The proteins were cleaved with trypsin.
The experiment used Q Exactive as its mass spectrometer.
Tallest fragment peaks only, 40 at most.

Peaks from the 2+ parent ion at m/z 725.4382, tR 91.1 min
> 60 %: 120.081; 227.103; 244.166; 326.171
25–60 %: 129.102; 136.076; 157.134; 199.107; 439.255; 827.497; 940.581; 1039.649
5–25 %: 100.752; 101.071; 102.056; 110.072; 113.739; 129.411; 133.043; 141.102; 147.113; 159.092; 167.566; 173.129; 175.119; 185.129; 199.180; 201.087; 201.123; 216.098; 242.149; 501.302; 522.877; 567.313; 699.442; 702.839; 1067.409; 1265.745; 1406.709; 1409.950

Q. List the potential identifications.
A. AIPEVIQVVSGLPK - 0.99

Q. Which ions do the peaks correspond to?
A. 147.113 -> y1, 244.166 -> y2, 501.302 -> y5, 699.442 -> y7, 827.497 -> y8, 940.581 -> y9, 1039.649 -> y10, 1265.745 -> y12, 185.129 -> b2, 129.102 -> y1-18, 157.134 -> a2, 326.171 -> int(PEV), 439.255 -> int(IPEV), 567.313 -> int(PEVIQ), 101.071 -> Imm-Q, 102.056 -> Imm-E

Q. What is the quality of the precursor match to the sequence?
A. Theory gives m/z 725.4374; the error is then +1.1 ppm.

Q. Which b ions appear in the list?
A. b2.

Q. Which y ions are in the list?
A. y1, y2, y5, y7, y8, y9, y10 and y12.